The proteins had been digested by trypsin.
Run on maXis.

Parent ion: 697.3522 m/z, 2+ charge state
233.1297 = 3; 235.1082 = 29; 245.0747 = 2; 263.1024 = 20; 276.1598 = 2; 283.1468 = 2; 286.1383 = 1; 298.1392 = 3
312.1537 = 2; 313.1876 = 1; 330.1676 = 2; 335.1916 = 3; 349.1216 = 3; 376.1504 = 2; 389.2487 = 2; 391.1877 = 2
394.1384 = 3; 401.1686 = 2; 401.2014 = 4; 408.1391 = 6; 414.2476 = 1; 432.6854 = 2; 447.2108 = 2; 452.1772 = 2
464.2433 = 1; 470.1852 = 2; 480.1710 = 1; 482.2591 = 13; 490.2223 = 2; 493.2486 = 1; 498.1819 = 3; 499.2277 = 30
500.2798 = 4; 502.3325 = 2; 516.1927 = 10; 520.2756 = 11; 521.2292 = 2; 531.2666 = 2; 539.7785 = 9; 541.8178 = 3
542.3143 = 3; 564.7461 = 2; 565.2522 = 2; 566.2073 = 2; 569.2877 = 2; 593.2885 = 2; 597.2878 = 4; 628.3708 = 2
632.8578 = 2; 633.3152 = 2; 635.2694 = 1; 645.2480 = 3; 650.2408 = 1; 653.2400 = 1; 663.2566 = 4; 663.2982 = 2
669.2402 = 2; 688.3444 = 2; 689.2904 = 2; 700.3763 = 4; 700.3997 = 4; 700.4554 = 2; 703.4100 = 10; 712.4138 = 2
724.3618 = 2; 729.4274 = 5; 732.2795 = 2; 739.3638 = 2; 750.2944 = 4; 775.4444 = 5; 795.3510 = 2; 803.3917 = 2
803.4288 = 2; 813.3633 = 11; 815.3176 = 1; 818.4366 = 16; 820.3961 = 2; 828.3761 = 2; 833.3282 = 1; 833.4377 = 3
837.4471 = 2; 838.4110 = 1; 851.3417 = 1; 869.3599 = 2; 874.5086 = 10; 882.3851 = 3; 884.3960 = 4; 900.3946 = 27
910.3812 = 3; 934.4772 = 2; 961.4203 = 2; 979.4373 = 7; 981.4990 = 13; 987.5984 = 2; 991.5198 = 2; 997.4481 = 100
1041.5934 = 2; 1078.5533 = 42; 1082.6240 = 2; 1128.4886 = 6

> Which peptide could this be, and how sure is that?
DSIPYDNSILTR
Match confidence: 0.99
Next best: none

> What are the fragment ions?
{"1078.5533": "y(9)", "818.4366": "y(7)", "981.4990": "y(8)", "703.4100": "y(6)", "539.7785": "y(9)++", "298.1392": "b(3)-H2O", "531.2666": "y(9)-NH3++", "502.3325": "y(4)", "688.3444": "prec-H2O++", "389.2487": "y(3)"}
Apparently also in the isolation window: DFMPSDTDFSTK, charge 2, m/z 695.80; its peaks: b(2) 263.1024, y(3) 335.1916, y(4) 482.2591, y(5) 597.2878, y(7) 813.3633, y(8) 900.3946, y(9) 997.4481, y(10) 1128.4886